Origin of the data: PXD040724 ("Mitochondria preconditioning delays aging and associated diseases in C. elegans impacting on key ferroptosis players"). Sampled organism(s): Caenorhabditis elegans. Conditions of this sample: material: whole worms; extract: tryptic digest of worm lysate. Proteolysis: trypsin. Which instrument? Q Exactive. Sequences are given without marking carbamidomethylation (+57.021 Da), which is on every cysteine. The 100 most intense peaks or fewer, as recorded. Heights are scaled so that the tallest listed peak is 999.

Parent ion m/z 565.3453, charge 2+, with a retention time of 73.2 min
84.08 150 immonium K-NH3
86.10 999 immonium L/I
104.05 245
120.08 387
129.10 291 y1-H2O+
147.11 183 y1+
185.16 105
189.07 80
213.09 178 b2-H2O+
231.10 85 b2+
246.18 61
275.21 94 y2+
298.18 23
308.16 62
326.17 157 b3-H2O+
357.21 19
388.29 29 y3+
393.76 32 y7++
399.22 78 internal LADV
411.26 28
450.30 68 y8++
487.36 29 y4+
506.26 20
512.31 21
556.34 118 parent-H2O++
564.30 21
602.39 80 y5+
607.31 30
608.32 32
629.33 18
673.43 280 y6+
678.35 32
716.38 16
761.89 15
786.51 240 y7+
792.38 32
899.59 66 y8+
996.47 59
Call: ETILADVIKK [very high]
Molecular formula: C51H92N12O16; Theoretical neutral mass: 1128.6754 Da; Mass error: +0.6 ppm; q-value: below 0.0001; From protein: Probable S-adenosylmethionine synthase 1 (sams-1, O17680); Residues: 207-216; Precursor neutral mass: 1128.676 Da; Order taken from the database: E1-T2